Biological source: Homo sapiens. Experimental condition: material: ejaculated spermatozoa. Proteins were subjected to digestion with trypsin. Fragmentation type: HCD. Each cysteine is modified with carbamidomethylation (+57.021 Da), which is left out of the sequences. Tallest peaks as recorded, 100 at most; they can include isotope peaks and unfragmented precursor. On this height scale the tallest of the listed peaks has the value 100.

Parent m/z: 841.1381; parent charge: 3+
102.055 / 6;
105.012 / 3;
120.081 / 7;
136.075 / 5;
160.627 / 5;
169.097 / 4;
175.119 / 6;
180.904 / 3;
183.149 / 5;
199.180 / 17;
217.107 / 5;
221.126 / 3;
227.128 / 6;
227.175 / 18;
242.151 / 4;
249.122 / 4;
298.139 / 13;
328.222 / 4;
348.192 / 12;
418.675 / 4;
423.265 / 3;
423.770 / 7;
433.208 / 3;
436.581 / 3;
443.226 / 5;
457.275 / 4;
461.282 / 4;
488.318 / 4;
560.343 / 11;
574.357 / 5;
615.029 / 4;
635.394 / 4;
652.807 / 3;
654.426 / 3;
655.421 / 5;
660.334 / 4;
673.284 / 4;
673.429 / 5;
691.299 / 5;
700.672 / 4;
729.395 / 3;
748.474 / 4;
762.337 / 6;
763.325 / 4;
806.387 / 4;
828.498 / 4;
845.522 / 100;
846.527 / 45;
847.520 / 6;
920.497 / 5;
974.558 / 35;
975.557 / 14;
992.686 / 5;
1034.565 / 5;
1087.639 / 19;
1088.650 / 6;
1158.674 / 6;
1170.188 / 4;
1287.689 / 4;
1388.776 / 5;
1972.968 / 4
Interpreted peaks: [(175.119, "y1 +R"), (488.318, "y4 +SII"), (635.394, "y5 +F"), (748.474, "y6 +L"), (845.522, "y7 +P"), (423.265, "y7++"), (974.558, "y8 +E"), (1087.639, "y9 +L"), (1158.674, "y10 +A"), (1388.776, "y12 +TE"), (227.175, "b2 +IL"), (328.222, "b3 +T"), (574.357, "b5 +FV"), (673.429, "b6 +V"), (828.498, "y7-NH3"), (457.275, "b4-H2O"), (655.421, "b6-H2O"), (199.180, "a2"), (169.097, "int PA"), (221.126, "int TF-CO"), (249.122, "int TF"), (298.139, "int PAE"), (348.192, "int TFV"), (102.055, "imm E"), (120.081, "imm F"), (136.075, "imm Y"), (846.527, "y7 iso1"), (975.557, "y8 iso1"), (1088.650, "y9 iso1")]
Top hit: ILTFVVPAEYTEALEPLFSIIR
Posterior probability: 99%
Modifications: none
Elemental formula: C121H189N25O33
Calculated mass: 2520.3880 Da
Taxon: Homo sapiens